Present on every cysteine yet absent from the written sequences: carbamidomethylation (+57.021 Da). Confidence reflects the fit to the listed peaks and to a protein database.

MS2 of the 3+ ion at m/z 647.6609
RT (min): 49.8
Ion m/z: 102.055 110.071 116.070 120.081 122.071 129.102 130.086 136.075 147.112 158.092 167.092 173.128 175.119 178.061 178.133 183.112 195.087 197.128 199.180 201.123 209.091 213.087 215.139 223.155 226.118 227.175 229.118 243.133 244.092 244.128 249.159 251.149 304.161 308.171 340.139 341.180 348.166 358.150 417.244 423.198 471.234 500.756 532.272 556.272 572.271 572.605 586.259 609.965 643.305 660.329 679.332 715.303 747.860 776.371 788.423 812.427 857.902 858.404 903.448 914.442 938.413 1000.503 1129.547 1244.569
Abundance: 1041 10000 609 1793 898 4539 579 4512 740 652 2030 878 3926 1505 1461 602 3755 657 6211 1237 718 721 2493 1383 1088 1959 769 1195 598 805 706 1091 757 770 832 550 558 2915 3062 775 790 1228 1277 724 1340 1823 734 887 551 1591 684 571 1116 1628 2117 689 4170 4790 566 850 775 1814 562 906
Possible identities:
1. ILYGHLDEPDKQDIER, 99%
Mods: none | Elemental formula: C85H133N23O29 | Calculated monoisotopic mass: 1939.9640 Da | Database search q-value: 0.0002 | Protein: Aconitate hydratase, mitochondrial (bma-aco-2.5, A0A0J9Y9D6) | Neutral mass: 1939.961 Da
Interpreted peaks: 102.055 is immonium E, 110.071 is immonium H, 136.075 is immonium Y, 158.092 is y1-NH3+, 167.092 is int GH-CO, 175.119 is y1+, 195.087 is int GH, 199.180 is a2+, 201.123 is int LD-CO, 213.087 is int PD, 215.139 is int IE-CO, 223.155 is int HL-CO, 227.175 is b2+, 229.118 is int LD, 243.133 is int IE, 244.092 is int QD, 244.128 is int DK, 251.149 is int HL, 304.161 is y2+, 308.171 is int GHL, 341.180 is int PDK, 358.150 is int YGH, 417.244 is y3+, 423.198 is int GHLD, 471.234 is b8++, 500.756 is y8++, 532.272 is y4+, 556.272 is y9-H2O++, 572.271 is y14+++, 572.605 is y14+++ isotope, 609.965 is y15+++, 643.305 is y5-NH3+, 660.329 is y5+, 679.332 is y11++, 747.860 is y12++, 776.371 is y13++, 788.423 is y6+, 812.427 is b7+, 857.902 is y14++, 858.404 is y14++ isotope, 903.448 is y7+, 914.442 is y15++, 1000.503 is y8+, 1129.547 is y9+, 1244.569 is y10+

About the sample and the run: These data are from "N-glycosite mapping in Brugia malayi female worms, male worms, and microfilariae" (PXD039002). The analysed material came from Brugia malayi. Proteins were digested with trypsin. Instrument = Q Exactive; fragmentation = HCD.